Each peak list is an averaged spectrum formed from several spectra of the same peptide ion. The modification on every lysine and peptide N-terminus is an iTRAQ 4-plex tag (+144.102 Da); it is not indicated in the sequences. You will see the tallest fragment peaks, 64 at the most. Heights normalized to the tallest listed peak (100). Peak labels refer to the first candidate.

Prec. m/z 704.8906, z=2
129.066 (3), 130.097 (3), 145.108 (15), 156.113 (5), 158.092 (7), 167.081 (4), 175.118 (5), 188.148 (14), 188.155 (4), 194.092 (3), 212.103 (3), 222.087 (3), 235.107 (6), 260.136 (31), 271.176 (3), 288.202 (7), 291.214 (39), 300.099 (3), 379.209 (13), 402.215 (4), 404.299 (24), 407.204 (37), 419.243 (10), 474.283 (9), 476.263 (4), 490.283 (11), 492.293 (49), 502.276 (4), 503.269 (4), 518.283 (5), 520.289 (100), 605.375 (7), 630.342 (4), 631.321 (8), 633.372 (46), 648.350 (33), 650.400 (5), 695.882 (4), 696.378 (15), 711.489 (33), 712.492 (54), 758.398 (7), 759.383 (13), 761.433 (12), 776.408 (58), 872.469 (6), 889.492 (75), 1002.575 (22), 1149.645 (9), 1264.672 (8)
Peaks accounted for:
whole tag 145.108
y1-NH3 158.092
y1 175.118
b1 260.136
y2-NH3 271.176
y2 288.202
a2 379.209
y3-NH3 402.215
b2 407.204
y3 419.243
a3 492.293
b3-H2O 502.276
y4-NH3 503.269
b3 520.289
a4 605.375
y5-H2O 630.342
y5-NH3 631.321
b4 633.372
y5 648.350
precursor-H2O++ 695.882
precursor-NH3++ 696.378
y6-H2O 758.398
y6-NH3 759.383
b5 761.433
y6 776.408
b6-NH3 872.469
b6 889.492
y8 1002.575
y9 1149.645
Candidate peptides: {"DFLLQQTMLR": "99%"}
Elemental formula: C60[13C]3H105N16[15N]O17S; Share of listed intensity explained: 71%; Cleavages seen: 9 of 9; Stretches of unproven order: none

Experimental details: The origin of the sample is Plasmodium falciparum. Frag. method: HCD.